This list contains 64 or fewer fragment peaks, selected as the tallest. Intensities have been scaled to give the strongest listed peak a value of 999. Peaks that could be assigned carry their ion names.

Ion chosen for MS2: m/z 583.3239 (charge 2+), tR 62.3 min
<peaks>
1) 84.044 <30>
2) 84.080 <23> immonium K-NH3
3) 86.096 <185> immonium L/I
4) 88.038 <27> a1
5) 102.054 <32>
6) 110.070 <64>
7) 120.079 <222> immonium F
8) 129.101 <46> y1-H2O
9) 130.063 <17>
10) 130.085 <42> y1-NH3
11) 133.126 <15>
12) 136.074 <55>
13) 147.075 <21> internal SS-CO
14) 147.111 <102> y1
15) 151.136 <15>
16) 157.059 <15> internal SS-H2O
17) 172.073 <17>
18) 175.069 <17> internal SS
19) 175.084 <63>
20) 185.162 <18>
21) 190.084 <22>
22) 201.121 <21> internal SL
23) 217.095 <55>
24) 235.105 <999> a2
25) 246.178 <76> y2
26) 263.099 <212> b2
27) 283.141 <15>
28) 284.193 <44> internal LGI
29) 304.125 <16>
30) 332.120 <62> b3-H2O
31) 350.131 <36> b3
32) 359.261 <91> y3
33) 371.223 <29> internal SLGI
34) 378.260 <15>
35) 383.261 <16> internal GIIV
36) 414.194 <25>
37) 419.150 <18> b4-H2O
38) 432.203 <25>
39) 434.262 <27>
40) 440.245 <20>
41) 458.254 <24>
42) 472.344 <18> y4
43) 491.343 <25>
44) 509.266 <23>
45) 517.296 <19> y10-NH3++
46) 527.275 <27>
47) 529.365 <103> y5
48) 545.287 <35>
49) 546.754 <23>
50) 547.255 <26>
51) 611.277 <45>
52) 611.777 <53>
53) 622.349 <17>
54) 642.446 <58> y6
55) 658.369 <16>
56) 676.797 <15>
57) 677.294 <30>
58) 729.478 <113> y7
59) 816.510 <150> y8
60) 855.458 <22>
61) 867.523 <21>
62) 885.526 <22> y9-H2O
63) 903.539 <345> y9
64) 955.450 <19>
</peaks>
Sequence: DFSSSLGIIVK
Est. probability: 99%
Modified residues: none
Share of listed intensity explained: 76%
Bond coverage: 9 of 10
Source protein: Myoferlin (MYOF, Q9NZM1)
Position in protein: 60-70
Protein's organism: Homo sapiens
Observed mass: 1164.633 Da

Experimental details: The sample was obtained from Homo sapiens. Sample conditions: strain: HCA2-hTert; material: primary fibroblasts; genotype: wild type; treatment: heavy SILAC labeling (13C6 Arg, 13C6 Lys); time: 4 days of labeling; medium: SILAC MEM with 15% dialyzed FBS; setting: confluent quiescent culture; fraction: 5. Fragmentation by HCD.